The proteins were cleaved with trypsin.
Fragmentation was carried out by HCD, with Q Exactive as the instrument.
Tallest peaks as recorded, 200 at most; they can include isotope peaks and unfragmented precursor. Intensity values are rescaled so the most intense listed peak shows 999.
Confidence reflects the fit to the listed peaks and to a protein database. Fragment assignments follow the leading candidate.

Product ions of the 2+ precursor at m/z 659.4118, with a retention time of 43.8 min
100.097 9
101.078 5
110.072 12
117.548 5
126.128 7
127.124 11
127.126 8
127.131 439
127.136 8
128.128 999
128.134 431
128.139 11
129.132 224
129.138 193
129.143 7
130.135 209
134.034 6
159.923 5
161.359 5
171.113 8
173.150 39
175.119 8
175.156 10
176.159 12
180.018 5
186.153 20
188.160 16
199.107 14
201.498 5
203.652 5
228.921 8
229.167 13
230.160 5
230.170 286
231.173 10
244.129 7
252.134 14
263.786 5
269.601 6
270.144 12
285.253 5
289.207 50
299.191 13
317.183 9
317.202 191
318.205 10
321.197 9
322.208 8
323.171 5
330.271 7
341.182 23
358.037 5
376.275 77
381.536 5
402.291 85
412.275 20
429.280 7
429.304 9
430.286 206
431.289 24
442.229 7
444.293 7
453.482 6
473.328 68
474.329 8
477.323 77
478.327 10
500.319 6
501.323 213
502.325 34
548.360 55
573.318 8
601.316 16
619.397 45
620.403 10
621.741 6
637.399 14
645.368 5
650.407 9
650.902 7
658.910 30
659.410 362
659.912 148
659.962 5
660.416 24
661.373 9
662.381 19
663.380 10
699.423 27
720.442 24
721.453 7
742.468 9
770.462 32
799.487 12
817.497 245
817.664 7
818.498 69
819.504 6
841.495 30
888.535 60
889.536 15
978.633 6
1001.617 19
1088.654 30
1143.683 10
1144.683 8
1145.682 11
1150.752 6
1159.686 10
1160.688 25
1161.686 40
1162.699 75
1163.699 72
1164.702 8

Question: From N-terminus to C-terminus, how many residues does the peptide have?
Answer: 9 residues.

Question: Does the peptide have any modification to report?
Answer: Yes, it bears a TMT 6/10/11-plex tag on the N-terminus and a TMT 6/10/11-plex tag on K9.

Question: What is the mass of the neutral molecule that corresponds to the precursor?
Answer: Neutral mass = 2 × (m/z − 1.00728) = 1316.809 Da.

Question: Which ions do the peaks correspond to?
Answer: 376.275 (y1+ +K[TMT6plex]) | 477.323 (y2+ +T) | 548.360 (y3+ +A) | 619.397 (y4+ +A) | 720.442 (y5+ +T) | 817.497 (y6+ +P) | 888.535 (y7+ +A) | 1001.617 (y8+ +L) | 317.202 (b1+ +[TMT6plex]-S) | 430.286 (b2+ +L) | 501.323 (b3+ +A) | 699.423 (b5+ +PT) | 770.462 (b6+ +A) | 841.495 (b7+ +A) | 799.487 (y6-H2O+) | 412.275 (b2-H2O+) | 289.207 (a1+) | 402.291 (a2+) | 473.328 (a3+) | 742.468 (a6+) | 650.407 (parent-H2O++) | 659.410 (parent++) | 171.113 (int(PT-CO)) | 199.107 (int(PT)) | 244.129 (int(TAA)) | 252.134 (int(APT-H2O)) | 270.144 (int(APT)) | 341.182 (int(APTA)) | 442.229 (int(PTAAT)) | 230.170 (whole tag) | 126.128 (tag reporter) | 127.124 (tag reporter) | 127.126 (tag reporter) | 127.131 (tag reporter) | 127.136 (tag reporter) | 128.128 (tag reporter) | 128.134 (tag reporter) | 128.139 (tag reporter) | 129.132 (tag reporter) | 129.138 (tag reporter) | 129.143 (tag reporter) | 130.135 (tag reporter) | 231.173 (whole tag isotope) | 318.205 (b1+ isotope) | 431.289 (b2+ isotope) | 474.329 (a3+ isotope) | 478.327 (y2+ isotope) | 502.325 (b3+ isotope) | 620.403 (y4+ isotope) | 659.912 (parent++ isotope) | 660.416 (parent++ 2nd isotope) | 818.498 (y6+ isotope) | 819.504 (y6+ 2nd isotope) | 889.536 (y7+ isotope)

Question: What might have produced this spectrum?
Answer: {"[TMT6plex]-SLAPTAATK[TMT6plex]": "confident"}

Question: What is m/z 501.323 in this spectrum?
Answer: The peak at m/z 501.323 belongs to b3+, i.e. the first 3 residues (SLA), charge 1+.